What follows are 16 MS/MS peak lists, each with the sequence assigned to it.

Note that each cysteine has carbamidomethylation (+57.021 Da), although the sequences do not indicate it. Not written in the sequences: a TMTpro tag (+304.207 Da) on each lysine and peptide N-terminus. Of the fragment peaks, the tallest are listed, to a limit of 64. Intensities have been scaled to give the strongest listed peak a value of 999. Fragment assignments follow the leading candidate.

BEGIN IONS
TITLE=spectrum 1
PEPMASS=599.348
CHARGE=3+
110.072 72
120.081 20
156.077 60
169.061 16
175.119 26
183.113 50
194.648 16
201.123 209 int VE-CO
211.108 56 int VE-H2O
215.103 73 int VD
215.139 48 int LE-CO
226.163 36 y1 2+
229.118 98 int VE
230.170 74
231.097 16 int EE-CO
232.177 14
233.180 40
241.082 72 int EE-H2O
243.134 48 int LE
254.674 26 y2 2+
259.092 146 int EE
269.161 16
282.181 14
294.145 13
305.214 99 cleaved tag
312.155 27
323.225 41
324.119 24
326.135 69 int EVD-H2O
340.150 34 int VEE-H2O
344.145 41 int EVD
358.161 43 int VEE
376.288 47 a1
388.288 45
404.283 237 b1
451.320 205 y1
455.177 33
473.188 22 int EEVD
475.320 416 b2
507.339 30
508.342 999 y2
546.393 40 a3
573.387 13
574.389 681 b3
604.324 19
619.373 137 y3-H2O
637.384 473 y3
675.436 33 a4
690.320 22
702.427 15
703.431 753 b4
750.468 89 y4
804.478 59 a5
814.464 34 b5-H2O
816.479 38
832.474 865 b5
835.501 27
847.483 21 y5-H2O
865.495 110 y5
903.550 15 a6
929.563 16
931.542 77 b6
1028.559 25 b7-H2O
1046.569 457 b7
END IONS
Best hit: VAVEEVDLEGK 99%
Modified residues: only the fixed ones | Cleavages seen: 10 of 10 | Source protein: LOW QUALITY PROTEIN: lamin-A (LOC103057051, A0A9F5INU0) | Position in protein: 251-261 | Organism: Python bivittatus

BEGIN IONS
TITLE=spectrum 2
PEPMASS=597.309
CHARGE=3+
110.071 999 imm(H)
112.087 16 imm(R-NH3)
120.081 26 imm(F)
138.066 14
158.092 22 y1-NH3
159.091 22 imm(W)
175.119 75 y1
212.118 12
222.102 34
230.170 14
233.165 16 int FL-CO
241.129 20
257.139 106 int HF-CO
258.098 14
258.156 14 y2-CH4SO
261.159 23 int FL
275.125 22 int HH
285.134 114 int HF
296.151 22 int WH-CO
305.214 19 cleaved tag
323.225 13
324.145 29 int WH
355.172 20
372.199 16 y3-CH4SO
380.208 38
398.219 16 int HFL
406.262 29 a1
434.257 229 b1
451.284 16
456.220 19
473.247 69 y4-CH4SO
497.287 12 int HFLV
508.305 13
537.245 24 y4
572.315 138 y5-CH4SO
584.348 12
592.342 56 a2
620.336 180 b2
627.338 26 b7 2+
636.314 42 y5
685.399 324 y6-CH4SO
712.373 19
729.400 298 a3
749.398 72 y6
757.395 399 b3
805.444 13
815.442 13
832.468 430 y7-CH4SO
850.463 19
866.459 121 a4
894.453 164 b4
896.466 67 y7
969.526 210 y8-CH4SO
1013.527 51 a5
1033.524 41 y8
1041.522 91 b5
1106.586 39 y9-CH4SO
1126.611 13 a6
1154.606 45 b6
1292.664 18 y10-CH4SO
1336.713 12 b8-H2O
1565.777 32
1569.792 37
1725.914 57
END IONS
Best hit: EWHHFLVTNM[Oxidation]R 99%
Modified residues: oxidation on M10 | Cleavages seen: 8 of 10 | Source protein: Phosphatidylethanolamine-binding protein 1 (PEBP1, A0A9F2RBR8) | Position in protein: 38-48 | Organism: Python bivittatus

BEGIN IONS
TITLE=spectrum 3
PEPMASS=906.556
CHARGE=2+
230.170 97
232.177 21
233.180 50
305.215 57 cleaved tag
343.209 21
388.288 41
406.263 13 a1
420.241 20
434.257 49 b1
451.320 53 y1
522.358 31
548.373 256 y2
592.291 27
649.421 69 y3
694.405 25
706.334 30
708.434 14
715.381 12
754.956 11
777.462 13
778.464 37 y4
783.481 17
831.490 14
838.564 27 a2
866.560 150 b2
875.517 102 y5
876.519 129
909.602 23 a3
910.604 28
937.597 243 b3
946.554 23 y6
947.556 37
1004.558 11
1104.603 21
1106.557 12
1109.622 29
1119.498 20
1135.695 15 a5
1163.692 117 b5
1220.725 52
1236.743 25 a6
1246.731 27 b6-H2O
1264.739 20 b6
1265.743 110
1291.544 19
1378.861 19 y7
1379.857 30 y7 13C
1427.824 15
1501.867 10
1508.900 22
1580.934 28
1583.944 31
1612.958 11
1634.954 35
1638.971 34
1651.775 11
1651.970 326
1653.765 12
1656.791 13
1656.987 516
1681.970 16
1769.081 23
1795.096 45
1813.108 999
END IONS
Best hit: EKAPETPK 99%
Modified residues: only the fixed ones | Cleavages seen: 7 of 7 | Source protein: Nucleophosmin (NPM1, A0A9F2WFV9) | Position in protein: 233-240 | Organism: Python bivittatus

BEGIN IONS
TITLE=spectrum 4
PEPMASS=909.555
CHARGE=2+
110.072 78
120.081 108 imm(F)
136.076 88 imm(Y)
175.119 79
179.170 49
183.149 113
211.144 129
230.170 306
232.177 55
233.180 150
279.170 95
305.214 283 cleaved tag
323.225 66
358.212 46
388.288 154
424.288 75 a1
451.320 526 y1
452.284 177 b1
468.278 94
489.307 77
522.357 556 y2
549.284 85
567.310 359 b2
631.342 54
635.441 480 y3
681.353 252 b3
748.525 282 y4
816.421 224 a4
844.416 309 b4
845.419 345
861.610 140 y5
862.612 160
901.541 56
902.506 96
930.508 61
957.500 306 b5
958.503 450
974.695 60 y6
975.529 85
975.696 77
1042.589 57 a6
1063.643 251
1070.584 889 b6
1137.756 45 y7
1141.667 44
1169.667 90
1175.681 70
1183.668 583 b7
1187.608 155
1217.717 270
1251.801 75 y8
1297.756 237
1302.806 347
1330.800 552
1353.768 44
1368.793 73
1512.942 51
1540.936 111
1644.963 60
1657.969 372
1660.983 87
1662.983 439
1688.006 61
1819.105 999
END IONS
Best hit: FDNYILIIAK 99%
Modified residues: only the fixed ones | Cleavages seen: 9 of 9 | Source protein: IgGFc-binding protein-like (LOC103058029, A0A9F5N504) | Position in protein: 349-358 | Organism: Python bivittatus

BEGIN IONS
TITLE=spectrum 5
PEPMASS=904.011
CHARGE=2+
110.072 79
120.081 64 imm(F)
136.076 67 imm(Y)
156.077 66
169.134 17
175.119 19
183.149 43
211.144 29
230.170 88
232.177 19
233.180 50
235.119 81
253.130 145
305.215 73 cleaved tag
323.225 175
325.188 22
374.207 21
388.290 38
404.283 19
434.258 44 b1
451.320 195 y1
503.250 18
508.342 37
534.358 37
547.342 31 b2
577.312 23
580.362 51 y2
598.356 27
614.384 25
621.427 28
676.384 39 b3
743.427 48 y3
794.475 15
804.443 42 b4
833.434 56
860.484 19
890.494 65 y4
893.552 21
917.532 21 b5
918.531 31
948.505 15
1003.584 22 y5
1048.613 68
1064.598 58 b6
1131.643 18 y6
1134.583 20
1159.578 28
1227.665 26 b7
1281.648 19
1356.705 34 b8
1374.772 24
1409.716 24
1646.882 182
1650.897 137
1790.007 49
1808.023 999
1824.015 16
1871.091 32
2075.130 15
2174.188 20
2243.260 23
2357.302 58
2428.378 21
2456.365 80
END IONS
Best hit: ELEQLFYEK 99%
Modified residues: only the fixed ones | Cleavages seen: 8 of 8 | Source protein: Apolipoprotein A-I (APOA1, A0A9F3QWE1) | Position in protein: 186-194 | Organism: Python bivittatus

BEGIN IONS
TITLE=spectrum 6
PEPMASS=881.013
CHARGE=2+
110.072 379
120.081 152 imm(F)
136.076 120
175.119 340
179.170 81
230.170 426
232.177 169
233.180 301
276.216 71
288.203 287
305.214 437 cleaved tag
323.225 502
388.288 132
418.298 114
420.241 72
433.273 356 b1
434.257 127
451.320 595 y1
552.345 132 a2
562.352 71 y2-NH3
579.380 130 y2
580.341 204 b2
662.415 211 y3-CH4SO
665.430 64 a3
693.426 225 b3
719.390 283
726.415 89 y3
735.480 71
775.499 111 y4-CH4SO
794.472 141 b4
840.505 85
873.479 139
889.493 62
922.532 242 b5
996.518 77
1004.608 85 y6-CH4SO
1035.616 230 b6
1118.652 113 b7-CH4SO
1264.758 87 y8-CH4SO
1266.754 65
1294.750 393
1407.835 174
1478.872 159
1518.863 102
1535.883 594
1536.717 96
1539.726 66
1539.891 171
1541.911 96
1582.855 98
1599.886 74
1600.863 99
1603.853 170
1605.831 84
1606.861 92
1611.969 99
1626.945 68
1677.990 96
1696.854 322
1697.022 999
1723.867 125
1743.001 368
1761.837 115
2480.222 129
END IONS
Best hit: QFLTQLM[Oxidation]QK 99%
Modified residues: oxidation on M7 | Cleavages seen: 8 of 8 | Source protein: Splicing factor 3A subunit 1 (SF3A1, A0A9F2R649) | Position in protein: 176-184 | Organism: Python bivittatus

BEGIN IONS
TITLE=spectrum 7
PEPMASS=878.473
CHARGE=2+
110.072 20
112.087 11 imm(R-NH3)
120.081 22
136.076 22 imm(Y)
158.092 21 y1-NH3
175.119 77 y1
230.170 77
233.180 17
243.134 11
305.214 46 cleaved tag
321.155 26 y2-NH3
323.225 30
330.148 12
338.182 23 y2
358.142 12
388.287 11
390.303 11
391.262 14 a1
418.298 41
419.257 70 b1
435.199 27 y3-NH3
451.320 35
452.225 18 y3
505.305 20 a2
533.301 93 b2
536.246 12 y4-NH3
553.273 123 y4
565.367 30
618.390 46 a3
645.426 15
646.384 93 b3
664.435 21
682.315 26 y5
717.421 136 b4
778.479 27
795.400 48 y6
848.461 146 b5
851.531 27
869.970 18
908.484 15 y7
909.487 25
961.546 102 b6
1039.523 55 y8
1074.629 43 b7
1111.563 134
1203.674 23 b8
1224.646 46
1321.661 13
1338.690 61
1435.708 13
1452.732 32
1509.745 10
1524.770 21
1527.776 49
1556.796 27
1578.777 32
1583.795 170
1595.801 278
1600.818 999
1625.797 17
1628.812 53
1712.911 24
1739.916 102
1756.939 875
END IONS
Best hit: NNIAMILETNYR 99%
Modified residues: only the fixed ones | Cleavages seen: 11 of 11 | Source protein: ATP synthase subunit b (ATP5PB, A0A9F2KV11) | Position in protein: 174-185 | Organism: Python bivittatus

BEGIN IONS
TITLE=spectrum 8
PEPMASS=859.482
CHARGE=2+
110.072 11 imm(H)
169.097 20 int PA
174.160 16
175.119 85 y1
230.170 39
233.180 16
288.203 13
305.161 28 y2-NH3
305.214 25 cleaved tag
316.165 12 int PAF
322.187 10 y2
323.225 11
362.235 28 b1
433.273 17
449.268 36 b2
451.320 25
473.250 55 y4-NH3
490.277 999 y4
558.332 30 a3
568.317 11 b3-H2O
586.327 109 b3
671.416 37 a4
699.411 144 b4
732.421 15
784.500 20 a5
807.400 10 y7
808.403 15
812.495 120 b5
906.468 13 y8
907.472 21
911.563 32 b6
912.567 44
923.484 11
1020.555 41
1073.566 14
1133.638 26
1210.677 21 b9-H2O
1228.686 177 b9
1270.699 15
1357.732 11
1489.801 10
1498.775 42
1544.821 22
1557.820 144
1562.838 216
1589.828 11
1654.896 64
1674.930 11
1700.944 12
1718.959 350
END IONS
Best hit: GSHLIVTTDPAFR 99%
Modified residues: only the fixed ones | Cleavages seen: 9 of 12 | Source protein: Pyruvate kinase (PKLR, A0A9F3QSP1) | Position in protein: 148-160 | Organism: Python bivittatus

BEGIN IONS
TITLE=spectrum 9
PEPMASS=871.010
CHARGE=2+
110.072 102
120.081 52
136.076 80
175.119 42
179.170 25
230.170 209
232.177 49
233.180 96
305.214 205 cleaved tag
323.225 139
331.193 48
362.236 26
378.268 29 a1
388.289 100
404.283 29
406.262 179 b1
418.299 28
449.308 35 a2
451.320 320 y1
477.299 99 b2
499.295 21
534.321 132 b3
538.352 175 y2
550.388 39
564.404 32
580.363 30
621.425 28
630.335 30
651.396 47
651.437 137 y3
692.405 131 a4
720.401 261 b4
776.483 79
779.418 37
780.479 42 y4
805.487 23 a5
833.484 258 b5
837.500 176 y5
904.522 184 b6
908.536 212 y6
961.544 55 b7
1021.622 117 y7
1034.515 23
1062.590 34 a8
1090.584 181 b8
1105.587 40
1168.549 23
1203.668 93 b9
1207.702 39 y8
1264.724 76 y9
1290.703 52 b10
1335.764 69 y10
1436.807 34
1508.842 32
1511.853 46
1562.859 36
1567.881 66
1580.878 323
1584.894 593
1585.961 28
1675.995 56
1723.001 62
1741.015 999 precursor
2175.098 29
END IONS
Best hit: TAGWLAGELSK 99%
Modified residues: only the fixed ones | Cleavages seen: 10 of 10 | Source protein: RNA helicase (LOC103058442, A0A9F2KVQ1) | Position in protein: 236-246 | Organism: Python bivittatus

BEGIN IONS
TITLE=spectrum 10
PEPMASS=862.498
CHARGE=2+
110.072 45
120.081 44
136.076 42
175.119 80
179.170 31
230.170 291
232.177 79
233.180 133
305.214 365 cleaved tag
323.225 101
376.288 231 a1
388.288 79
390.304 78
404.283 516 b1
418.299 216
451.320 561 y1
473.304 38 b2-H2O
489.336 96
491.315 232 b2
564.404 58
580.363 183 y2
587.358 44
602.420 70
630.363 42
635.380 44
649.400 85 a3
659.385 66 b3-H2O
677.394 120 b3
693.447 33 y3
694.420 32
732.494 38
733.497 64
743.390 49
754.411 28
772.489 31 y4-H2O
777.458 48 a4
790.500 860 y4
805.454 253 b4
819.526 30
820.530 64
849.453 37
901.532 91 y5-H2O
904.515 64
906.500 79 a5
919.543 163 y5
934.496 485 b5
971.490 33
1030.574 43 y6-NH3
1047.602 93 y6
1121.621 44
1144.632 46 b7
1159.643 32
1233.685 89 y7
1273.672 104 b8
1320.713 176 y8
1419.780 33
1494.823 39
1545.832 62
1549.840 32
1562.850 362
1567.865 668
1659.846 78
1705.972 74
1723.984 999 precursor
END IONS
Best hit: VSWQEPLEK 99%
Modified residues: only the fixed ones | Cleavages seen: 8 of 8 | Source protein: Protein sidekick-2 isoform X1 (SDK2, A0A9F5MUD4) | Position in protein: 839-847 | Organism: Python bivittatus

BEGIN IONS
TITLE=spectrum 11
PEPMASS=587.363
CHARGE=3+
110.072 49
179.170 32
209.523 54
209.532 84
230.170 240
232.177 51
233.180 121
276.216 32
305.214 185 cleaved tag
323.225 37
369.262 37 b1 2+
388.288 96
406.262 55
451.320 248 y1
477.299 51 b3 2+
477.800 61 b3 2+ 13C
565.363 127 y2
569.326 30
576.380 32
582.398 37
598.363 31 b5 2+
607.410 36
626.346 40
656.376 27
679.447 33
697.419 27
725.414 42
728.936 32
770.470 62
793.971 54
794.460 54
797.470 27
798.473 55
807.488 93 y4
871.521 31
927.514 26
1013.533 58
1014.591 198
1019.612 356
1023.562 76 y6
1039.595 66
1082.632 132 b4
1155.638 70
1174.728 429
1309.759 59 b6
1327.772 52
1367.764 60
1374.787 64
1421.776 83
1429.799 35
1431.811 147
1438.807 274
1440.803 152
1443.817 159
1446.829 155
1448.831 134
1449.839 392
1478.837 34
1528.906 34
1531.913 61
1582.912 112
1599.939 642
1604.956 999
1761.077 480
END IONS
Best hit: KTDEINK 90%
Modified residues: only the fixed ones | Cleavages seen: 5 of 6 | Source protein: Sodium/potassium-transporting ATPase subunit beta (ATP1B1, A0A9F3W1V6) | Position in protein: 217-223 | Organism: Python bivittatus

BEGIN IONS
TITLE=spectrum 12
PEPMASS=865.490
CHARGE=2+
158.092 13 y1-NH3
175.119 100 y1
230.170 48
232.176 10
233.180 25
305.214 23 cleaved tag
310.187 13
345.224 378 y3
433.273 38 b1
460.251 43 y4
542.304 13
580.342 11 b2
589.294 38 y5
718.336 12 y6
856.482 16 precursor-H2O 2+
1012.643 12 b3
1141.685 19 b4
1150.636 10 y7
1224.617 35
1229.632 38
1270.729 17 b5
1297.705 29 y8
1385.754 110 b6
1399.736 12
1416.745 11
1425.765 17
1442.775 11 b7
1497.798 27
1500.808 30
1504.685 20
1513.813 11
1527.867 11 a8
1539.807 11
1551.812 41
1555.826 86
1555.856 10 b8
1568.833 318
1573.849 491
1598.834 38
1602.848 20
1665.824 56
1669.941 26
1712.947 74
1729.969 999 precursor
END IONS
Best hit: QFKEEDGLR 99%
Modified residues: only the fixed ones | Cleavages seen: 8 of 8 | Source protein: Vesicle-associated membrane protein-associated protein B (LOC103066785, A0A9F2R6D1) | Position in protein: 118-126 | Organism: Python bivittatus

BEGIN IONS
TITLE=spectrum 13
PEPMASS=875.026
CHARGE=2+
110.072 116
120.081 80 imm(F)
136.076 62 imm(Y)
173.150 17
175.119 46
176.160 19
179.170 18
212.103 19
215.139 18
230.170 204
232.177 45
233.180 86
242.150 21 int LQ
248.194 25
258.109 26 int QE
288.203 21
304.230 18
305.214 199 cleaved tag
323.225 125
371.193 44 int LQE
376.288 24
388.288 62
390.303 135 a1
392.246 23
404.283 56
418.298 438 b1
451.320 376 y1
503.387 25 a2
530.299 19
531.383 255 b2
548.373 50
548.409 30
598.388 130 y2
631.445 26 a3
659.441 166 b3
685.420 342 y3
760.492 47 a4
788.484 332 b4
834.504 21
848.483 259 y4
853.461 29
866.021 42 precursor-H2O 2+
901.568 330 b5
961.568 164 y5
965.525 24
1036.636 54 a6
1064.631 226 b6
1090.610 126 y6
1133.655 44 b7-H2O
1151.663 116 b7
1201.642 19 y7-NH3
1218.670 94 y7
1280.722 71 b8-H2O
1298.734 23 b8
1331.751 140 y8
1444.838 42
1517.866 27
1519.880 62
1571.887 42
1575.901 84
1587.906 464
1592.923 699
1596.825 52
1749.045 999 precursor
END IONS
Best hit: LLQELYSFK 99%
Modified residues: only the fixed ones | Cleavages seen: 8 of 8 | Source protein: UPF0489 protein C5orf22 homolog (CUNH5orf22, A0A9F2R8E2) | Position in protein: 293-301 | Organism: Python bivittatus

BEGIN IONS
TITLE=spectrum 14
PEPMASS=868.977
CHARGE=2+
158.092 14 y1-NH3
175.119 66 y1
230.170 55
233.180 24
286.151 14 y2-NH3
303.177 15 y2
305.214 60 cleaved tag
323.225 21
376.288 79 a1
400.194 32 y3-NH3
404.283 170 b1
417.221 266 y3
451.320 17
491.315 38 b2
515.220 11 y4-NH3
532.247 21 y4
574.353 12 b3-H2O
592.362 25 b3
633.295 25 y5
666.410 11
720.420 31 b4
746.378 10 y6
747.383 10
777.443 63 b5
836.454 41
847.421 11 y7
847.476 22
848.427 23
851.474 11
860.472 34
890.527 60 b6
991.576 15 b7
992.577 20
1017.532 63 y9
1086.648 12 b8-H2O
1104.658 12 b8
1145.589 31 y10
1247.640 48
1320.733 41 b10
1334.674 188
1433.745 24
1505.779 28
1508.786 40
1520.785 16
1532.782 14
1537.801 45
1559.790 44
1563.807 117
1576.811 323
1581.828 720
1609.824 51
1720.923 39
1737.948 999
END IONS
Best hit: VSTQGITLTDNQR 99%
Modified residues: only the fixed ones | Cleavages seen: 12 of 12 | Source protein: Tensin-1 isoform X1 (TNS1, A0A9F5IFA6) | Position in protein: 1797-1809 | Organism: Python bivittatus

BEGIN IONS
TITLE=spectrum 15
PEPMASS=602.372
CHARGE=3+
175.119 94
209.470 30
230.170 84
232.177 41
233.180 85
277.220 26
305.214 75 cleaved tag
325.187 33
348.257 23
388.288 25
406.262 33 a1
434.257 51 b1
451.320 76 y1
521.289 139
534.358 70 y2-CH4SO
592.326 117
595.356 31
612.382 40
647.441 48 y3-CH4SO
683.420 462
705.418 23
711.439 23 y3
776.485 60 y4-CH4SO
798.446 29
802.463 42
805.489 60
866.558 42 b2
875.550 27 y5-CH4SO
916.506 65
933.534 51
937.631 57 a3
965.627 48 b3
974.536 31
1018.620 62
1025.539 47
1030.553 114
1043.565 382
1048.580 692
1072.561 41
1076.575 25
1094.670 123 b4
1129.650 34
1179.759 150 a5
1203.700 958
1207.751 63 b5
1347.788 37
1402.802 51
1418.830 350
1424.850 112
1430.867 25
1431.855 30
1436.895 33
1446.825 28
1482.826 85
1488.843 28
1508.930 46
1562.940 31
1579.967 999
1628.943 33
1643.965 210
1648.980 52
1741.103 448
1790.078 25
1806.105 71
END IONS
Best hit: EKVEIM[Oxidation]K 90%
Modified residues: oxidation on M6 | Cleavages seen: 6 of 6 | Source protein: Acylphosphatase (LOC103054974, A0A9F2QZ69) | Position in protein: 56-62 | Organism: Python bivittatus

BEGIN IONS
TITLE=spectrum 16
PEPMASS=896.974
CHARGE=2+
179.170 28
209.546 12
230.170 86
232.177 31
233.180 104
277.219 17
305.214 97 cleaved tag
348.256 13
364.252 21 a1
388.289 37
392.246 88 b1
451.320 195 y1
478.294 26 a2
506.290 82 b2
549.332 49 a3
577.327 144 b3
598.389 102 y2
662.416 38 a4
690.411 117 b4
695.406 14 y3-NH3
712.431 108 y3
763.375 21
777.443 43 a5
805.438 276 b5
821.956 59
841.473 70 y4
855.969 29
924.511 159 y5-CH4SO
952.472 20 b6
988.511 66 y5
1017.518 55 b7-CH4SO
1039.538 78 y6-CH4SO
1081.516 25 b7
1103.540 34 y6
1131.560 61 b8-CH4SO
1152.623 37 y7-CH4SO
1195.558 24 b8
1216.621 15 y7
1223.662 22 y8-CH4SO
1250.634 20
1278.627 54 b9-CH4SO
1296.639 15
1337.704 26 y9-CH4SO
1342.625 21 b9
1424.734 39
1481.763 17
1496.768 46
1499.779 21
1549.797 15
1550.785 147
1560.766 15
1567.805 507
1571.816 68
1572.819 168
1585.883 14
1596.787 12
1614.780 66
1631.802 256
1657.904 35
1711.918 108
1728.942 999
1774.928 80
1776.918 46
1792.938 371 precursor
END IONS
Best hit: SNALDM[Oxidation]ENFK 99%
Modified residues: oxidation on M6 | Cleavages seen: 9 of 9 | Source protein: Inter-alpha-trypsin inhibitor heavy chain H2 (ITIH2, A0A9F2R0K8) | Position in protein: 159-168 | Organism: Python bivittatus

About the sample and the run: The sample is from Python bivittatus. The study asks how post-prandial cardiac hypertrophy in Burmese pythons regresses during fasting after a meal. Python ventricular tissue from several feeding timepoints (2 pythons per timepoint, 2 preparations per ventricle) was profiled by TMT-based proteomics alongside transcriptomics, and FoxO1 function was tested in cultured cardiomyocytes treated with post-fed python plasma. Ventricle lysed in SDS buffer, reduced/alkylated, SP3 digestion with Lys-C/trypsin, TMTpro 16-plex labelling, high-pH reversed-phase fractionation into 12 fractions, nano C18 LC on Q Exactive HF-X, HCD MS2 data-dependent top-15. Digestion was done with trypsin. The peptides were measured on Q Exactive HF-X. Multiply charged fragments may be listed at their singly charged m/z, since the data were charge-deconvoluted.